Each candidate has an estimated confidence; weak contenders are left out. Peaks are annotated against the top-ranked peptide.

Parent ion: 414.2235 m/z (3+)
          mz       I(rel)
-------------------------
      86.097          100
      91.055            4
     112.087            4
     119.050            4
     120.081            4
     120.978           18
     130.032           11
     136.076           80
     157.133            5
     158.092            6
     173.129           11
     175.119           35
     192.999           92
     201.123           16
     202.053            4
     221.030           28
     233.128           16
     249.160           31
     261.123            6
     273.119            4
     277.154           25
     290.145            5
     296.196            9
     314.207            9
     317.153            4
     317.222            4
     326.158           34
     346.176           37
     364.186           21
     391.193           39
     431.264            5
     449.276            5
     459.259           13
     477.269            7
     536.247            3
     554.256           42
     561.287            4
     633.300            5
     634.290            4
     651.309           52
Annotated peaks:
86.097: imm. L/I
136.076: imm. Y
651.309: y5+
554.256: y4+
391.193: y3+
346.176: b3-H2O+
175.119: y1+
326.158: y5++
249.160: a2+
277.154: b2+
364.186: b3+
201.123: LS internal
233.128: PY-CO internal
459.259: b4-H2O+
173.129: LS-CO internal
314.207: LSL internal
296.196: LSL-H2O internal
477.269: b4+
261.123: PY internal
158.092: y1-NH3+
290.145: y2+
633.300: y5-H2O+
449.276: a4+
273.119: y2-NH3+
112.087: imm. R-NH3
317.153: y5-H2O++
536.247: y4-H2O+
Putative IDs: {"YLSLLPYTDR": "almost certain, 99%"}
Modifications: none; Molecular formula: C58H89N13O17; Theoretical neutral mass: 1239.6499 Da; Mass error: -1.0 ppm; Precursor neutral mass: 1239.649 Da; Stretches of unproven order: Y1-L2

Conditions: Cleaved with trypsin. The spectra were recorded with HCD fragmentation.